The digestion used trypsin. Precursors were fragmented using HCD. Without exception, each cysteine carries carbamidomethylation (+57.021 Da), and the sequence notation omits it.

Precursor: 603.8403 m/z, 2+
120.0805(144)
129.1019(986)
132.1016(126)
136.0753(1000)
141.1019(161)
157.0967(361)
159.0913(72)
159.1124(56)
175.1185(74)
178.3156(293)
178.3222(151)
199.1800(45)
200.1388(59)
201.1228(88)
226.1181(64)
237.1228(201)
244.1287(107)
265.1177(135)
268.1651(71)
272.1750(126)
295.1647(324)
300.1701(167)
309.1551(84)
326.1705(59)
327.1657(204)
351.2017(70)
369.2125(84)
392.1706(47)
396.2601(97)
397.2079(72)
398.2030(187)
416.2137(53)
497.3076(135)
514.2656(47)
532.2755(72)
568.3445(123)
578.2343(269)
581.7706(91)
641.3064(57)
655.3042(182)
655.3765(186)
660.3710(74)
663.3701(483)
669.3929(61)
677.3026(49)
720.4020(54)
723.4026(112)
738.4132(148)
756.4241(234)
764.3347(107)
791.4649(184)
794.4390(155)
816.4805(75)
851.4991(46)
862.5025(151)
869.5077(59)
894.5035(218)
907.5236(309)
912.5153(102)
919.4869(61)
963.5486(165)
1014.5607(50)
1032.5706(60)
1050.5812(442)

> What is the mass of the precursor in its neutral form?
1205.666 Da, from (m/z − 1.00728) × 2.

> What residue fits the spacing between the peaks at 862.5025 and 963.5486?
Measured gap 101.0461 versus residue mass 101.0477: a match to threonine (T).

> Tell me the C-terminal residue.
L/I = leucine or isoleucine.

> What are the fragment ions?
y1 +L = 132.1016, y2 +Y = 295.1647, y6 = 663.3701, y7 +K = 791.4649, y8 +A = 862.5025, y9 +T = 963.5486, y10 +S = 1050.5812, b1 +[Carbamyl]-I = 157.0967, b2 +S = 244.1287, b4 +TA = 416.2137, b9 = 912.5153, y10-H2O = 1032.5706, b2-H2O = 226.1181, b3-H2O = 327.1657, b4-H2O = 398.2030, b8-NH3 = 794.4390, b9-H2O = 894.5035, a1 = 129.1019, internal-AK = 200.1388, internal-TY-CO = 237.1228, internal-TY = 265.1177, internal-PGI = 268.1651, internal-PGIT = 369.2125, internal-KPGI = 396.2601, internal-PGITY = 532.2755, immonium Y = 136.0753

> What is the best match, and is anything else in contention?
[Carbamyl]-ISTAKPGITYL
Probability correct: 0.90

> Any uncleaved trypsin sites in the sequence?
It has none.

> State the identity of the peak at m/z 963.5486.
Peak at m/z 963.5486, assigned y9: the last 9 residues (TAKPGITYL), charge 1+.

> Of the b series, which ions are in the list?
b1, b2, b4 and b9.